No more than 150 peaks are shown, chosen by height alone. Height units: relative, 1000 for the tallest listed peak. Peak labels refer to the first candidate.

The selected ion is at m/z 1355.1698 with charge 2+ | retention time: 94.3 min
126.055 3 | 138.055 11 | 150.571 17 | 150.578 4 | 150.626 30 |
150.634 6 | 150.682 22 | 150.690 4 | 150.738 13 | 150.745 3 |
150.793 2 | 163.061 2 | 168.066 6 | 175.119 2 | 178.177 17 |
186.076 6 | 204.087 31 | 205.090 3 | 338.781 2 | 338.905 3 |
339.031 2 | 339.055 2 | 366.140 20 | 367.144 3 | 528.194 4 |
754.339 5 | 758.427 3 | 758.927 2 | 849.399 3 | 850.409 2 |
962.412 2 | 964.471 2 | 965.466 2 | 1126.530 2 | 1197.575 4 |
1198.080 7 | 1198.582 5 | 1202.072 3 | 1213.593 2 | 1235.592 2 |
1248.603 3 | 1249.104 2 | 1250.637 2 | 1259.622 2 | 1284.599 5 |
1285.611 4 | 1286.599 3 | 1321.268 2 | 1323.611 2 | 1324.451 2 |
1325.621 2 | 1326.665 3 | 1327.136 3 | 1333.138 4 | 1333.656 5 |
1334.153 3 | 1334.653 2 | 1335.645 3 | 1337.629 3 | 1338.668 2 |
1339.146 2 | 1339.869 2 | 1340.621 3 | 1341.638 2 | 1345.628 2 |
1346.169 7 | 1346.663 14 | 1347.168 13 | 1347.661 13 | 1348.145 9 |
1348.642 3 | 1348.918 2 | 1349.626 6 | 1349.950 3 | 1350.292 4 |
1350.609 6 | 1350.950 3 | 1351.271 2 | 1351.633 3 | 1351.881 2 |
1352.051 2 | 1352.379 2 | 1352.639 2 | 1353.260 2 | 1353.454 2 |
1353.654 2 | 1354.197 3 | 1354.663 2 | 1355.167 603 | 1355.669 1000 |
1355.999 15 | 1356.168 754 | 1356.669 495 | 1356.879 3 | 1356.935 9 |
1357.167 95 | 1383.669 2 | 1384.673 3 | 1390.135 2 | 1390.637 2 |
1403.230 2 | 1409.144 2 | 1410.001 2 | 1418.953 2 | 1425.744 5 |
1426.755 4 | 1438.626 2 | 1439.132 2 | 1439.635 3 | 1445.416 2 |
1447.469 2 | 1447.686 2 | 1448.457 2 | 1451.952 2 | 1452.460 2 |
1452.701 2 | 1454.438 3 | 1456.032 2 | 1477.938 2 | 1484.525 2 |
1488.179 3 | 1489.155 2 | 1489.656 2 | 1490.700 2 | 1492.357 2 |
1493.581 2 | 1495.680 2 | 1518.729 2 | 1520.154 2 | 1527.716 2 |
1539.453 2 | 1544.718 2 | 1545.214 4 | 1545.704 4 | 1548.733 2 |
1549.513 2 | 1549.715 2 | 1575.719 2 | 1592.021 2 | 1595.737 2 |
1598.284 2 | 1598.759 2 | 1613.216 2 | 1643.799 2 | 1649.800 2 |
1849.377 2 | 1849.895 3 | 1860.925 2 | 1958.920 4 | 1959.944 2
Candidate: unknown
Neutral mass: 2708.325 Da

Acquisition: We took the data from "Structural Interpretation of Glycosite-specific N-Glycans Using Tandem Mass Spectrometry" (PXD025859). Proteolysis was carried out with trypsin. Fragmentation was carried out by HCD, with Orbitrap Fusion Lumos as the instrument.